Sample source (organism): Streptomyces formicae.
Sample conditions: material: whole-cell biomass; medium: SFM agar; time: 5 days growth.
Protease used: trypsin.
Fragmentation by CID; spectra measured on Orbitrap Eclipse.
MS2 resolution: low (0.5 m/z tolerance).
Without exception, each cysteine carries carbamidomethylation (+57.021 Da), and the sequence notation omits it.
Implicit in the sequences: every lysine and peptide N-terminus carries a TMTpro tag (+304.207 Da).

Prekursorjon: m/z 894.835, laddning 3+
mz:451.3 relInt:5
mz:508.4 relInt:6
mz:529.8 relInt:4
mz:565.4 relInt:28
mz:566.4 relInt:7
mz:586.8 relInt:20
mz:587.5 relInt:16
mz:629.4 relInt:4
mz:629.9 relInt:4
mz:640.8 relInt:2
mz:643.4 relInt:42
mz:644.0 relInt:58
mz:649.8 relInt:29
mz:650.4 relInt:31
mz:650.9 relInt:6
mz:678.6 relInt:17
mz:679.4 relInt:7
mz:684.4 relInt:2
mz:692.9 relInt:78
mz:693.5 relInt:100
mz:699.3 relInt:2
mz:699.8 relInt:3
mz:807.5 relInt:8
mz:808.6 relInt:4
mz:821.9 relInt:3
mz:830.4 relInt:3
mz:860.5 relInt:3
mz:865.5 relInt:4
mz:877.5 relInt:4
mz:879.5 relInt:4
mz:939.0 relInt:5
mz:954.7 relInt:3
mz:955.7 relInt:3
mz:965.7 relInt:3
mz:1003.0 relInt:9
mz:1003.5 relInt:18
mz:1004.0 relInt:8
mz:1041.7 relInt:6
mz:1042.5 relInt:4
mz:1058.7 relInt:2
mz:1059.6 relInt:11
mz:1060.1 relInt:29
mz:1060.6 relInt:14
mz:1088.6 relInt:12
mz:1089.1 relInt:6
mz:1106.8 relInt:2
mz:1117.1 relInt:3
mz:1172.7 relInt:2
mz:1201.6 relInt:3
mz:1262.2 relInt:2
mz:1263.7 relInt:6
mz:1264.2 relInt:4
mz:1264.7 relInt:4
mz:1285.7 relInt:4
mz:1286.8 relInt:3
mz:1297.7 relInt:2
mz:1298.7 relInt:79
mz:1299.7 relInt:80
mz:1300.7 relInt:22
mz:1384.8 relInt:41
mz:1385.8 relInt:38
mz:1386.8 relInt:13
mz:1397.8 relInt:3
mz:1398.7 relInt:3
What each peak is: 451.3 = y1 | 508.4 = y2 | 529.8 = b8^2 | 565.4 = y3 | 566.4 = y3 iso1 | 586.8 = b9^2 | 643.4 = b10^2 | 649.8 = y9^2 | 678.6 = y4 | 679.4 = y4 iso1 | 692.9 = b11^2 | 807.5 = y5 | 808.6 = y5 iso1 | 877.5 = y13^2 | 954.7 = y6 | 1003.5 = b16^2 | 1058.7 = b8 | 1060.1 = b17^2 | 1172.7 = b9 | 1201.6 = y8 | 1285.7 = b10 | 1286.8 = b10 iso1 | 1298.7 = y9 | 1299.7 = y9 iso1 | 1384.8 = b11 | 1385.8 = b11 iso1 | 1397.8 = y10 | 1398.7 = y10 iso1
Matches:
1) RIAAAAAENLVPCSFELGGK (confident, 99%)
Mods: only the fixed ones | Intensity explained: 60% | Cleavages seen: 12 of 19 | Protein: 5-carboxymethyl-2-hydroxymuconate semialdehyde dehydrogenase (KY5_2590c, A0A291Q7U1) | Location: 254-273 | Precursor neutral mass: 2681.483 Da | Order not fixed by the main ion series: R1-A7, C13-S14